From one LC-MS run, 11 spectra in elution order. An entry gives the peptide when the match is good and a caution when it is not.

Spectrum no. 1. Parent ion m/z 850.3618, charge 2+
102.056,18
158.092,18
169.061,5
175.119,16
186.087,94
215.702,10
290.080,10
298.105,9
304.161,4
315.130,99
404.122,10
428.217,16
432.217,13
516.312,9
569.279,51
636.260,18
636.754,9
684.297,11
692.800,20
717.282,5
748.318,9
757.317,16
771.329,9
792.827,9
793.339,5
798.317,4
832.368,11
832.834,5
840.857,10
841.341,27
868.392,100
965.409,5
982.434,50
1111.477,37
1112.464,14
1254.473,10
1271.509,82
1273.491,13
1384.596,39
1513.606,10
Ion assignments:
- 868.392: y7
- 315.130: b3
- 186.087: b2
- 1271.509: y10
- 569.279: y4
- 982.434: y8
- 1384.596: y11
- 1111.477: y9
- 841.341: prec-NH3(2+)
- 692.800: y11(2+)
- 158.092: a2
- 102.056: imm(E)
- 636.260: y10(2+)
- 428.217: b4
- 175.119: y1
- 757.317: y12(2+)
- 432.217: y3
- 684.297: y5
- 1254.473: y10-NH3
- 404.122: internal C[+57.0215]EN
- 1513.606: y12
- 290.080: internal C[+57.0215]E
- 840.857: prec-H2O(2+)
- 792.827: y13(2+)
- 748.318: y12-H2O(2+)
- 771.329: y6
- 298.105: b3-NH3
- 717.282: b6
- 169.061: b2-NH3
- 965.409: y8-NH3
- 304.161: y2
Best match: NAEIC[+57.0215]ENPSDHQER with an M+1 precursor, high
Explained intensity: 91%

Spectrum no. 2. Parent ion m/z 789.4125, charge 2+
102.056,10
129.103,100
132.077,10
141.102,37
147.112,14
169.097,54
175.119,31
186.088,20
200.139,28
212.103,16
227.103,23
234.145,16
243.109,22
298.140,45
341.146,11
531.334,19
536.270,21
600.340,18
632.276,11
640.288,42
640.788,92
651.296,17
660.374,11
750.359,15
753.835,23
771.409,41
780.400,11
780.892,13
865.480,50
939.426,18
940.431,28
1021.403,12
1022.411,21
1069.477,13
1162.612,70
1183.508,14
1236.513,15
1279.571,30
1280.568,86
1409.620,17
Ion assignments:
- 129.103: y1-H2O
- 1162.612: y11
- 865.480: y8
- 600.340: y5
- 147.112: y1
- 780.892: prec-NH3(2+)
- 780.400: prec-H2O(2+)
- 102.056: a1
Best match: ESAKPEAPPAPVQEK, medium

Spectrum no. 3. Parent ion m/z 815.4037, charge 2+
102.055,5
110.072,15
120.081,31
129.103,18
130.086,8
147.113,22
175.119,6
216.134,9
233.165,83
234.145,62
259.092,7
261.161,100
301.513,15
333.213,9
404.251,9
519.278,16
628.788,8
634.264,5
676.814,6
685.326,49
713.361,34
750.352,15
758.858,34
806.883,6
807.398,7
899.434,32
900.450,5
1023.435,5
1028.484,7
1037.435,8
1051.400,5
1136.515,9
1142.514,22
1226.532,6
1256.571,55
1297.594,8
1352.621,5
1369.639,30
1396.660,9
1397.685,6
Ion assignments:
- 261.161: b2
- 233.165: a2
- 234.145: y2
- 1256.571: y10
- 685.326: y11(2+)
- 758.858: y12(2+)
- 713.361: y6
- 899.434: y7
- 120.081: imm(F)
- 1369.639: y11
- 1142.514: y9
- 147.113: y1
- 129.103: y1-H2O
- 519.278: y5
- 110.072: imm(H)
- 750.352: y12-NH3(2+)
- 216.134: y2-H2O
- 333.213: y3
- 404.251: y4
- 1396.660: b11
- 628.788: y10(2+)
- 1297.594: b10
- 130.086: y1-NH3
- 1028.484: y8
- 806.883: prec-NH3(2+)
- 676.814: y11-NH3(2+)
- 1352.621: y11-NH3
- 102.055: imm(E)
Best match: IFINNEWH[+57.0215]DAVSK, low / LFINNEWH[+57.0215]DAVSK, very low

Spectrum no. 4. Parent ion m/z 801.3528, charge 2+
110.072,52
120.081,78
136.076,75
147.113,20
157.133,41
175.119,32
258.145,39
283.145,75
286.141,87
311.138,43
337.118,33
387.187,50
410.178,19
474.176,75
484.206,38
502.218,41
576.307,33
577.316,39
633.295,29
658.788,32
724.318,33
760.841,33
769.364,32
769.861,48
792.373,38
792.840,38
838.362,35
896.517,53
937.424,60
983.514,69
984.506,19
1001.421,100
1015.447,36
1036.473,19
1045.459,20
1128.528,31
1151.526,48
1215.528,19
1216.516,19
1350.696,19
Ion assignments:
- 1001.421: y8
- 286.141: b3
- 136.076: imm(Y)
- 474.176: y4
- 937.424: y8-CH4SO
- 110.072: imm(H)
- 387.187: b4
- 1151.526: y10-CH4SO
- 502.218: b5
- 258.145: a3
- 792.840: prec-NH3(2+)
- 484.206: b5-H2O
- 1015.447: b9
- 838.362: y7
- 724.318: y6
- 337.118: y3
- 658.788: y11(2+)
- 1128.528: b10
- 633.295: b11(2+)
- 1215.528: y10
- 410.178: y4-CH4SO
Best match: DGLTDVYNHIHM[+15.9949]GN, high
Explained intensity: 57%

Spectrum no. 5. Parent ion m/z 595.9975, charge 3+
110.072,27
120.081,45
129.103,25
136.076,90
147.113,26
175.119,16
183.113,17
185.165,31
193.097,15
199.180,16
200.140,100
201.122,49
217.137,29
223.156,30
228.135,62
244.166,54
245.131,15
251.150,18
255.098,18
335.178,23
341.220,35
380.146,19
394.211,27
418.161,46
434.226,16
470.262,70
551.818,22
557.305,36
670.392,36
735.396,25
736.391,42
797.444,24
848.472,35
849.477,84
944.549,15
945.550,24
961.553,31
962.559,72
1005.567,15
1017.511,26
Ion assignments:
- 136.076: imm(Y)
- 470.262: y4
- 244.166: y2
- 557.305: b5
- 670.392: b6
- 147.113: y1
- 129.103: y1-H2O
- 797.444: y7
Best match: K[+57.0215]GVNTLVGYDLVPEPK, very low / [+57.0215]-KGVNTLVGYDLVPEPK, very low

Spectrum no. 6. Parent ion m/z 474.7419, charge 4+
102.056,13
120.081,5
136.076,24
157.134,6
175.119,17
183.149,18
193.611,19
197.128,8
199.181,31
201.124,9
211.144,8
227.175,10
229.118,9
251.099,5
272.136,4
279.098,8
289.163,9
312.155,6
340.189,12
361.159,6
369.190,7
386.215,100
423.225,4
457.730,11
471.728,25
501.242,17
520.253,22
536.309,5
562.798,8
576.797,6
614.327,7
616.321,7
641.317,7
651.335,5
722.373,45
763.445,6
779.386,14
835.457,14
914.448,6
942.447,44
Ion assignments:
- 386.215: y3
- 942.447: b7
- 199.181: internal LL-CO
- 471.728: b7(2+)
- 136.076: imm(Y)
- 520.253: b8(2+)
- 193.611: y3(2+)
- 183.149: internal PI-CO
- 501.242: y4
- 175.119: y1
- 779.386: b6
- 102.056: imm(E)
- 340.189: internal PIE
- 227.175: internal LL
- 229.118: b2
- 289.163: y2
- 201.124: a2
- 211.144: internal PI
- 641.317: b10(2+)
- 616.321: b5
- 614.327: y5
- 369.190: y3-NH3
- 576.797: b9(2+)
- 914.448: a7
- 272.136: y2-NH3
Best match: DLLHHYYPIEIDPNR with an M+1 precursor, high
Explained intensity: 76%

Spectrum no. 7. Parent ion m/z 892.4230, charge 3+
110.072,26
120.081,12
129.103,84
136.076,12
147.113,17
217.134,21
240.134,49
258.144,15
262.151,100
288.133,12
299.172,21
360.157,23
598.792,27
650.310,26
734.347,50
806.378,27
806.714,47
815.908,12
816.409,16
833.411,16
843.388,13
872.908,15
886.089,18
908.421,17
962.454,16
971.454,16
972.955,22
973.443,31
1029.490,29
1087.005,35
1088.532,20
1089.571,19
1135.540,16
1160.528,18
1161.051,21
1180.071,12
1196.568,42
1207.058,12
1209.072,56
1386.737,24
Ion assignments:
- 262.151: y2
- 1209.072: y20(2+)
- 734.347: y6
- 240.134: b2-H2O
- 806.714: y20(3+) isotope
- 1196.568: y10
- 1087.005: y18(2+)
- 1029.490: y17(2+)
- 598.792: y10(2+)
- 806.378: y20(3+)
- 110.072: imm(H)
- 360.157: y3-NH3
- 972.955: y16(2+)
- 1160.528: y19(2+)
- 886.089: prec-H2O(3+)
- 908.421: y15(2+)
- 962.454: y8
- 833.411: y7
- 258.144: b2
- 872.908: y14(2+)
- 136.076: imm(Y)
- 120.081: imm(F)
- 1207.058: b20(2+)
Best match: KEPFDLEAFYTHPHEVPYPDSR with an M+1 precursor, high
Explained intensity: 64%

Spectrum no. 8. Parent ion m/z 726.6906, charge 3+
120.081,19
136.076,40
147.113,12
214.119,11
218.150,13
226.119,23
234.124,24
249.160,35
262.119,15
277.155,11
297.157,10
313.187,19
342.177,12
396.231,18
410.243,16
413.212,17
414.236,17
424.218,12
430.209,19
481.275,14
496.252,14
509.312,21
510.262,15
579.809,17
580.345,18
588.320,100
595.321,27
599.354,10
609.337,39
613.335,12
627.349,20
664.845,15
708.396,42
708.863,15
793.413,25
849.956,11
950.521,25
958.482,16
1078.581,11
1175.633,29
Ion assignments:
- 793.413: y15(2+)
- 234.124: a2
- 120.081: imm(F)
- 958.482: y18(2+)
- 262.119: b2
- 664.845: y12(2+)
- 218.150: y2
- 147.113: y1
- 849.956: y16(2+)
Best match: NFGC[+57.0215]LGISPSLEGLRDENAK with an M+1 precursor, fairly high
Explained intensity: 18%

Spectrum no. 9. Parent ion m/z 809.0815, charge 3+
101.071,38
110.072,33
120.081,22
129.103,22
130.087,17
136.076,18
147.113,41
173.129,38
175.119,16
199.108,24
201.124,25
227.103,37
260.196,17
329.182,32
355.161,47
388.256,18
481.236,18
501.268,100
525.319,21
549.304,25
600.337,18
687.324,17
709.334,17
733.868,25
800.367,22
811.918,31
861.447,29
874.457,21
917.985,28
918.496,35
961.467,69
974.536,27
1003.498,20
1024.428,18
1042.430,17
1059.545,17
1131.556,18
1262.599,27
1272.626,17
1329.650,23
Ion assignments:
- 961.467: y8
- 147.113: y1
- 101.071: a2
- 110.072: imm(H)
- 811.918: y15(2+)
- 861.447: y16(2+)
- 917.985: y17(2+)
- 974.536: y18(2+)
- 733.868: y13(2+)
- 1329.650: y12
- 129.103: y1-H2O
- 481.236: y8(2+)
- 130.087: y1-NH3
- 260.196: y2
- 1272.626: y11
Best match: AGSNM[+15.9949]LLVGVHGPTIPC[+57.0215]EEVSIK with an M+1 precursor, fairly high
Explained intensity: 39%

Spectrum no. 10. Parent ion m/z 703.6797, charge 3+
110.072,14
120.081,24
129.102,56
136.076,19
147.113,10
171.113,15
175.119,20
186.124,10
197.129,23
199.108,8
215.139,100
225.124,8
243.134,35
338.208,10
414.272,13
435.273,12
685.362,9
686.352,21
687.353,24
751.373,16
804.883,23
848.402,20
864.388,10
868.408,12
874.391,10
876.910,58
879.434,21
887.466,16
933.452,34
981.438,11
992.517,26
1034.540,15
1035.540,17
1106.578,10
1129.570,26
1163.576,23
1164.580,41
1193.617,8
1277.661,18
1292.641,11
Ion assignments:
- 215.139: a2
- 876.910: y15(2+)
- 243.134: b2
- 933.452: y16(2+)
- 992.517: y8
- 1129.570: y9
- 120.081: imm(F)
- 804.883: y13(2+)
- 879.434: y7
- 175.119: y1
- 848.402: y14(2+)
- 136.076: imm(Y)
- 751.373: y6
- 171.113: internal LG
- 110.072: imm(H)
- 435.273: y3
- 1292.641: y10
- 338.208: b3-H2O
- 225.124: b2-H2O
Best match: EILGSGMQYHLQSNDFLR with an M+1 precursor, high
Explained intensity: 57%

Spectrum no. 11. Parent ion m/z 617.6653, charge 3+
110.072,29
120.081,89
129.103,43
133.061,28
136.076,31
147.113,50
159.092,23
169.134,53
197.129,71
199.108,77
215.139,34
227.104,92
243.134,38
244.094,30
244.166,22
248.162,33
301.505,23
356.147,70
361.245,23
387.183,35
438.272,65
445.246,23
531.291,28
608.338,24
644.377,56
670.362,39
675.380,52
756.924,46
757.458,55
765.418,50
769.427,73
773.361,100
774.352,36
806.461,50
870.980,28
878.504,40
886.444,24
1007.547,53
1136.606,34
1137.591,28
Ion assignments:
- 773.361: y7
- 120.081: imm(F)
- 199.108: b2
- 769.427: b8
- 438.272: y4
- 675.380: y7-H3PO4
- 147.113: y1
- 129.103: y1-H2O
- 670.362: b7
- 387.183: y7(2+)
- 886.444: y8
- 445.246: b4
- 244.166: y2
Best match: TPVFPGAVPVLPAS[+79.9663]PPPK, high
Explained intensity: 38%

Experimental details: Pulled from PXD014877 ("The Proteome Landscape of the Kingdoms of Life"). Experimental condition: organism: Gallus gallus; fraction: high-pH fraction 7. Protease for the digest: trypsin. Run on Q Exactive, fragmented with HCD.